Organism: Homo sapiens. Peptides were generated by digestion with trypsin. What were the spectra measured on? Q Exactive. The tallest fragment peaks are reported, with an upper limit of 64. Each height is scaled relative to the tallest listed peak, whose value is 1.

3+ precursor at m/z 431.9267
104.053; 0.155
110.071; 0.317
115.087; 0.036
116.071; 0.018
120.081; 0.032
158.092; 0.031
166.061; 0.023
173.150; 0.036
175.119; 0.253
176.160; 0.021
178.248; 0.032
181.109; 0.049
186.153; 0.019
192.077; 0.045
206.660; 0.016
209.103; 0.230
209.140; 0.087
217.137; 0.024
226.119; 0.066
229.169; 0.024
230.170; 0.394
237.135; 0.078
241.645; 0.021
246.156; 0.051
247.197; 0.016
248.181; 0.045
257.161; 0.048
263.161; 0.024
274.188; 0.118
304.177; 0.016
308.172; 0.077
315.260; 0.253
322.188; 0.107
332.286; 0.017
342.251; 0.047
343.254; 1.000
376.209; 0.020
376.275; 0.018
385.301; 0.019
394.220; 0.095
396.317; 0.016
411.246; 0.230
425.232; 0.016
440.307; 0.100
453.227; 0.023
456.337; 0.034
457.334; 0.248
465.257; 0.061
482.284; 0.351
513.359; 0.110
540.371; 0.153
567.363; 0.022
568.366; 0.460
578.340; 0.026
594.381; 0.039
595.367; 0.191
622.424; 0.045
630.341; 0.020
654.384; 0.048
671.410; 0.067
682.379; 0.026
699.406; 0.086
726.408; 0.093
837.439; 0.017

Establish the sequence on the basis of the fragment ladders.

At charge 3+, a precursor m/z of 431.9267 gives a neutral mass of 1292.758 Da.

Series: y; read from: C-terminus; start: water plus a proton (19.018):
y1 175.119: +156.101 = R
y2 274.188: +99.069 = V
y3 411.246: +137.058 = H
y4 482.284: +71.038 = A
y5 595.367: +113.083 = L/I
y6 726.408: +131.041 = M
Difference between MH+ and the last y ion: 567.36 = unidentified residues

In the b series, reading runs from the N-terminus and begins at a proton (1.007):
b1 343.254: +342.247 = L/I with the terminal +229.16
b2 440.307: +97.053 = P
b3 568.366: +128.059 = Q
b4 699.406: +131.040 = M

The matching peptide is [+229.1629]-LPQMLAHVR; 1292.759 Da is its calculated mass. The steps do not tell L from I, so the letters chosen there are not shown by the ladders.

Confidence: 0.99
Ion assignments: 104.053 = M immonium, 110.071 = H immonium, 158.092 = y1-NH3, 175.119 = y1, 181.109 = internal-AH-CO, 209.103 = internal-AH, 209.140 = internal-HV-CO, 226.119 = internal-PQ, 230.170 = intact tag, 237.135 = internal-HV, 241.645 = y4^2, 257.161 = y2-NH3, 274.188 = y2, 308.172 = internal-AHV, 315.260 = a1, 322.188 = internal-LAH, 343.254 = b1, 394.220 = y3-NH3, 411.246 = y3, 440.307 = b2, 453.227 = internal-MLAH, 465.257 = y4-NH3, 482.284 = y4, 540.371 = a3, 568.366 = b3, 578.340 = y5-NH3, 595.367 = y5, 671.410 = a4, 682.379 = b4-NH3, 699.406 = b4, 726.408 = y6, 837.439 = y7-NH3